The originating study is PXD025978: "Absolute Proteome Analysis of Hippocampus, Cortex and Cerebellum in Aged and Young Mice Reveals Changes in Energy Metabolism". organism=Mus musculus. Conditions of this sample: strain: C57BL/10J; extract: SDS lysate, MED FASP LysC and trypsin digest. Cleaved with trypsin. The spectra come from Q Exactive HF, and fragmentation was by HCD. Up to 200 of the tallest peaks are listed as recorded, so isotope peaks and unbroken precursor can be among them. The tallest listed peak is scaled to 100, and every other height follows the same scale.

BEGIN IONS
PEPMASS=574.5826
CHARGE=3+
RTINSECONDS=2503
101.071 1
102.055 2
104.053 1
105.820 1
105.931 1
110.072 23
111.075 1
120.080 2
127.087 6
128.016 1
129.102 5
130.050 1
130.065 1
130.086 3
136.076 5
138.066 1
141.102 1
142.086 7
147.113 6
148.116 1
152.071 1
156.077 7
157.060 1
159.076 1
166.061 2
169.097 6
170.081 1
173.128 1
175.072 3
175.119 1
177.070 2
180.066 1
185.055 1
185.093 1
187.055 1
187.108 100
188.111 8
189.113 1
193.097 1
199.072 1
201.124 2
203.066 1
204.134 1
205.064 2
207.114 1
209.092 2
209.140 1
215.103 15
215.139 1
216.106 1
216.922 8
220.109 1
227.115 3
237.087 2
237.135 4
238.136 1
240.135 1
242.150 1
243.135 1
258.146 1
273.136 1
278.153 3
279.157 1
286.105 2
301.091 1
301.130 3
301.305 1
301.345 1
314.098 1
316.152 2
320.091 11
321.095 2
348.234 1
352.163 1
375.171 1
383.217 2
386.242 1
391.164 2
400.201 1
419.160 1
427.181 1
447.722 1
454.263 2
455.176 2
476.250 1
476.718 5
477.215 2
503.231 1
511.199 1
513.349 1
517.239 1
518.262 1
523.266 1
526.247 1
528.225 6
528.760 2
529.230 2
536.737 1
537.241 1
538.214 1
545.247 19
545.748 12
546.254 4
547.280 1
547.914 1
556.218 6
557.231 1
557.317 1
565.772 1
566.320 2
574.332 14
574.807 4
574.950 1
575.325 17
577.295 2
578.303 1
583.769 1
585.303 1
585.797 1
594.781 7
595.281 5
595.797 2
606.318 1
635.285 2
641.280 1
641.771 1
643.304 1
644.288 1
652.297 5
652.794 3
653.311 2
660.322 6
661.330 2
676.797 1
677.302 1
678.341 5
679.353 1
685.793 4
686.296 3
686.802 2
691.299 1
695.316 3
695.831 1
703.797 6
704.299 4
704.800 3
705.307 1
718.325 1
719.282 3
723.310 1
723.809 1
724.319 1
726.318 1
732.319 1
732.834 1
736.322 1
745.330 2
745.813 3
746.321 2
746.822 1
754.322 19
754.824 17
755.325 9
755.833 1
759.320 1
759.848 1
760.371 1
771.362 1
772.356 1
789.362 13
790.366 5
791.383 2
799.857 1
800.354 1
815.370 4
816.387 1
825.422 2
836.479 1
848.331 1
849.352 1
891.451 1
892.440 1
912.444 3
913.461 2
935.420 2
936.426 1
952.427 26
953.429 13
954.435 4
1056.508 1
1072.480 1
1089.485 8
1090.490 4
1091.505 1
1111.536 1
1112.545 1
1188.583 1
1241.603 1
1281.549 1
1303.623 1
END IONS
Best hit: DVTCDVHYENYRAH, 0.99
Chemical formula: C73H104N22O25S
Calculated mass: 1720.7264 Da
Bond coverage: 11 of 13
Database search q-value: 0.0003
Order taken from the database: D1-V2, N10-Y11
Matched peaks: 102.055 = imm. E, 110.072 = imm. H, 111.075 = imm. H 13C, 136.076 = imm. Y, 138.066 = y1-H2O, 156.077 = y1, 173.128 = int VT-CO, 177.070 = int TC-CO, 187.055 = int TC-H2O, 187.108 = a2, 188.111 = a2 13C, 189.113 = a2 13C2, 201.124 = int VT, 205.064 = int TC, 209.140 = int VH-CO, 215.103 = b2, 216.106 = b2 13C, 227.115 = y2, 237.135 = int VH, 238.136 = int VH 13C, 273.136 = int HY-CO, 301.130 = int HY, 316.152 = b3, 320.091 = int TCD, 321.095 = int TCD 13C, 352.163 = int DVH, 383.217 = y3, 391.164 = a4, 400.201 = int VHY, 419.160 = b4, 476.718 = y7(2+), 536.737 = y8-NH3(2+), 537.241 = y8-NH3(2+) 13C, 545.247 = y8(2+), 545.748 = y8(2+) 13C, 546.254 = y8(2+) 13C2, 594.781 = y9(2+), 595.281 = y9(2+) 13C, 652.297 = y10(2+), 652.794 = y10(2+) 13C, 660.322 = y5, 661.330 = y5 13C, 703.797 = y11(2+), 704.299 = y11(2+) 13C, 704.800 = y11(2+) 13C2, 705.307 = y11(2+) 13C3, 745.813 = y12-NH3(2+), 746.321 = y12-NH3(2+) 13C, 746.822 = y12-NH3(2+) 13C2, 754.322 = y12(2+), 754.824 = y12(2+) 13C, 755.325 = y12(2+) 13C2, 755.833 = y12(2+) 13C3, 789.362 = y6, 790.366 = y6 13C, 952.427 = y7, 953.429 = y7 13C, 954.435 = y7 13C2, 1089.485 = y8, 1090.490 = y8 13C